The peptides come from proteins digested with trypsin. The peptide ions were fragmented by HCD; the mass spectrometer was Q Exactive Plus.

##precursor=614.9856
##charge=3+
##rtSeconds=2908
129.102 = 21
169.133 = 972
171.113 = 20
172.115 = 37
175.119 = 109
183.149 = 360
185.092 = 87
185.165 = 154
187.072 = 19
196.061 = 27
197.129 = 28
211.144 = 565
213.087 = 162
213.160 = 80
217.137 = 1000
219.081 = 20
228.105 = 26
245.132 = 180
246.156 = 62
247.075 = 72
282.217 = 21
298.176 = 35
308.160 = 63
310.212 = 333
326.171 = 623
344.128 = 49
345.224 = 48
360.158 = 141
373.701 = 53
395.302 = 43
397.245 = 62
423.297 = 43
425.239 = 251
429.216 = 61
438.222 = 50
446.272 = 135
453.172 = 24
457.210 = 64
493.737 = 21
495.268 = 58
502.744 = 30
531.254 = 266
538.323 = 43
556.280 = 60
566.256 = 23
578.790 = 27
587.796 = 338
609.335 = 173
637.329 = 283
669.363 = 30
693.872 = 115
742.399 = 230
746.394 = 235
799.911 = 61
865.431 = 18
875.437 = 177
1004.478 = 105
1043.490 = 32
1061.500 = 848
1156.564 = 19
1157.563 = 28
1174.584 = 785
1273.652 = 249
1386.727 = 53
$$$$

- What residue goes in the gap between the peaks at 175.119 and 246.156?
  The peaks are 71.037 apart, matching alanine (A) with residue mass 71.037.

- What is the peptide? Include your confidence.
  IMDPLVIGEEHYTVAR
Confidence: 0.99

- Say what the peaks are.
  171.113 is int(IG); 175.119 is y(1); 183.149 is int(PL-CO); 185.092 is int(DP-CO); 185.165 is int(LV-CO); 187.072 is int(GE); 211.144 is int(PL); 213.087 is int(DP); 213.160 is int(LV); 217.137 is a(2); 219.081 is int(MD-CO); 245.132 is b(2); 246.156 is y(2); 247.075 is int(MD); 310.212 is int(PLV); 326.171 is int(DPL); 344.128 is int(MDP); 345.224 is y(3); 360.158 is b(3); 373.701 is y(6)(2+); 423.297 is int(PLVI); 425.239 is int(DPLV); 429.216 is y(7)-H2O(2+); 438.222 is y(7)(2+); 446.272 is y(4); 453.172 is int(GEEH); 457.210 is b(4); 493.737 is y(8)-H2O(2+); 495.268 is y(13)(3+); 502.744 is y(8)(2+); 531.254 is y(9)(2+); 578.790 is y(10)-H2O(2+); 587.796 is y(10)(2+); 609.335 is y(5); 637.329 is y(11)(2+); 669.363 is b(6); 693.872 is y(12)(2+); 742.399 is y(13)(2+); 746.394 is y(6); 799.911 is y(14)(2+); 865.431 is y(15)(2+); 875.437 is y(7); 1004.478 is y(8); 1043.490 is y(9)-H2O; 1061.500 is y(9); 1156.564 is y(10)-H2O; 1157.563 is y(10)-NH3; 1174.584 is y(10); 1273.652 is y(11); 1386.727 is y(12)